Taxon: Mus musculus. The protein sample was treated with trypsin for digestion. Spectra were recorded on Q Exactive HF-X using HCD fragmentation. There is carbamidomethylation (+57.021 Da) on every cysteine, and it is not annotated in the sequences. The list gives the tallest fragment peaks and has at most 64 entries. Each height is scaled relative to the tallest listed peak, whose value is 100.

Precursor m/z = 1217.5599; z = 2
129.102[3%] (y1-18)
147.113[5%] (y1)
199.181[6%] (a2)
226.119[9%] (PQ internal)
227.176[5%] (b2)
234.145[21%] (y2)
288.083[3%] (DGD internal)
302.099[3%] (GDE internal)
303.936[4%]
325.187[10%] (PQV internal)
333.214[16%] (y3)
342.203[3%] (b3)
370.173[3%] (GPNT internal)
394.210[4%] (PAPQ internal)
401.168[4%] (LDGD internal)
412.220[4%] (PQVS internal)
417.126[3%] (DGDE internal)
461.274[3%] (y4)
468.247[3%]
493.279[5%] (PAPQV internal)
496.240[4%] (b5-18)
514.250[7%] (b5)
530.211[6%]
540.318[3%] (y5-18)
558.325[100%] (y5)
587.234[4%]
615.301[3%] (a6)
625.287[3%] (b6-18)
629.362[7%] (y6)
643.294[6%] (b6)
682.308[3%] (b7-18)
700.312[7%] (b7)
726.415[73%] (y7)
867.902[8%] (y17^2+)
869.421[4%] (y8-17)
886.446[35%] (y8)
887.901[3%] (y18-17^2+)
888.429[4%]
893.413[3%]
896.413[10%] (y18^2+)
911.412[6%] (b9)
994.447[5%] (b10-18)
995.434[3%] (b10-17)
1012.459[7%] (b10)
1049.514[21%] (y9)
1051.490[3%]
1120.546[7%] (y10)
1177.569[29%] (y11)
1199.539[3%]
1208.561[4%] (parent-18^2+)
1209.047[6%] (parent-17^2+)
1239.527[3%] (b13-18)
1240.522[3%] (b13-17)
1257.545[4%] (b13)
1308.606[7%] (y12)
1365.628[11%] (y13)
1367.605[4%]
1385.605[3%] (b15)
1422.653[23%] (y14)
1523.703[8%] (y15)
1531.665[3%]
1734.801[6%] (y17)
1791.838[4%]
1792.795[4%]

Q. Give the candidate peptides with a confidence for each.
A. LLDGDEGPNTGGMGAYCPAPQVSK
Confidence: almost certain, 99%

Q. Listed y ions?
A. y1, y2, y3, y4, y5, y6, y7, y8, y9, y10, y11, y12, y13, y14, y15, y17 and y18.